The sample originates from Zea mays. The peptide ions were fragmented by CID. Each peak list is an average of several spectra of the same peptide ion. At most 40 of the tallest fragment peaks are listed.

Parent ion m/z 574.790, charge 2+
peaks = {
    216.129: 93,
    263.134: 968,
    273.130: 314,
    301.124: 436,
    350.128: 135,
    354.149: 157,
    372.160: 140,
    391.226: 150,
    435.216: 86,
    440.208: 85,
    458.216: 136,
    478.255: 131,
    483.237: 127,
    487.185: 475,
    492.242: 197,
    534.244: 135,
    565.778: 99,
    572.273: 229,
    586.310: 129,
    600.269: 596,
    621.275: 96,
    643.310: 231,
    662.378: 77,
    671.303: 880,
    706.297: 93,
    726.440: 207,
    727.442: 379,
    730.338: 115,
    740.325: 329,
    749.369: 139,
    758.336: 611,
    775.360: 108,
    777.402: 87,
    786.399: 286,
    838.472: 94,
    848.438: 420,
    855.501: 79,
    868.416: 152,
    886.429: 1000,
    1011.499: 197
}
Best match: HYADLASKPF
How sure: 99%
PTMs: none | Elemental formula: C54H77N13O15 | Bond coverage: 9 of 9 | Protein: Nucleoside diphosphate kinase 1 (ndpk1, B4FK49) | Order taken from the database: none
Fragment annotation: 216.129 int(SK), 263.134 y2, 273.130 a2, 301.124 b2, 350.128 int(YAD), 354.149 b3-H2O, 372.160 b3, 391.226 y3, 478.255 y4, 483.237 b9-H2O++, 487.185 b4, 492.242 b9++, 565.778 precursor-H2O++, 572.273 a5, 600.269 b5, 643.310 a6, 662.378 y6, 671.303 b6, 730.338 a7, 740.325 b7-H2O, 758.336 b7, 777.402 y7, 848.438 y8, 868.416 b8-H2O, 886.429 b8, 1011.499 y9